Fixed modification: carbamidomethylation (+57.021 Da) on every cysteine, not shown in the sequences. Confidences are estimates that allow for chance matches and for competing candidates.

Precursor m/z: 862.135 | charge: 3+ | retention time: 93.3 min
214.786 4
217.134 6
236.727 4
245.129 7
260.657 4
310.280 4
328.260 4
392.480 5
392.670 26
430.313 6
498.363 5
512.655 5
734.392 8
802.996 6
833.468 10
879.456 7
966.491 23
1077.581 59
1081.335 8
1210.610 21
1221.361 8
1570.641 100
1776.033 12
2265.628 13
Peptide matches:
* (ac)-SEVSLLHASPFIALPFVGAFVGQR [90%]
Modifications: acetylation on the N-terminus
Elemental formula: C122H186N30O32
Protein: Putative peripheral-type benzodiazepine receptor (G4VJX2)
Position in protein: 2-25
Species: Schistosoma mansoni
Order taken from the database: S1-A8, P10-F11, I12-L14, P15-F16, G18-R24
Explained peaks: y10 at 1077.581; b9 at 966.491; b11 at 1210.610; y8 at 833.468; y7 at 734.392; b8 at 879.456

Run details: Source species: Schistosoma mansoni. The sample: material: esophageal fragment; time: adult, 45 days after mouse infection. Proteolysis was carried out with trypsin.